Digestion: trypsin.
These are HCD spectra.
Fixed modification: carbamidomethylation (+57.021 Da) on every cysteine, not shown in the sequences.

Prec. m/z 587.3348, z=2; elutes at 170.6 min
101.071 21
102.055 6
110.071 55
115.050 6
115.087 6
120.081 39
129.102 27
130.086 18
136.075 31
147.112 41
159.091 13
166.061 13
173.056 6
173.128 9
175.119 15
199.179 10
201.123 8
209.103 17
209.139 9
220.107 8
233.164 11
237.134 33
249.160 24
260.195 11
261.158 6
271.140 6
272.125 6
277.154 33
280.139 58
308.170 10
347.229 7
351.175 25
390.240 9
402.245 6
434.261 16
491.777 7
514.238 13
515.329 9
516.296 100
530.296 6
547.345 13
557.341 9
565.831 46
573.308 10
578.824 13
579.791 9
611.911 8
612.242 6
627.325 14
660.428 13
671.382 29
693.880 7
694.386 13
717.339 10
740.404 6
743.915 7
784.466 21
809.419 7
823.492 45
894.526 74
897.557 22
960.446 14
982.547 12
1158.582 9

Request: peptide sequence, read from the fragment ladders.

With m/z 587.3348 and charge 2+, the precursor has a neutral mass of 1172.655 Da.

The y ions, taken from the C-terminus, build up from water plus a proton (19.018):
y1 147.112: +128.094 = K
y2 260.195: +113.083 = L/I
y3 347.229: +87.034 = S
y4 434.261: +87.032 = S
y5 547.345: +113.084 = L/I
y6 660.428: +113.083 = L/I
y7 823.492: +163.064 = Y
y8 894.526: +71.034 = A
The last y ion falls 279.14 short of MH+, which corresponds to a gap, left open

Starting from a proton (1.007), the b series reads from the N-terminus:
b 280.139: +279.132 = a gap, left open
b 351.175: +71.036 = A
b 514.238: +163.063 = Y
b 627.325: +113.087 = L/I
b 740.404: +113.079 = L/I

These steps get as far as [279.132]AYLLSSLK, leaving the gaps open. L stands for leucine or isoleucine, which have the same mass.

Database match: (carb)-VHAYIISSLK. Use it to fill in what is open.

279.132: (carb)-VH, 279.133 by calculation
Calculated mass 1172.655 Da; observed 1172.655 Da.

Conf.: 99%
Peaks accounted for:
imm(H)	110.071
a1	115.087
y1-H2O	129.102
y1-NH3	130.086
imm(Y)	136.075
y1	147.112
internal IS-CO	173.128
internal IS	201.123
internal HA	209.103
internal YI-CO	249.160
y2	260.195
internal YI	277.154
b2	280.139
y3	347.229
b3	351.175
internal YII	390.240
y4	434.261
b4	514.238
y9 2+	516.296
y5	547.345
p-NH3 2+	578.824
b5	627.325
y6	660.428
b6	740.404
b7-H2O	809.419
y7	823.492
y8	894.526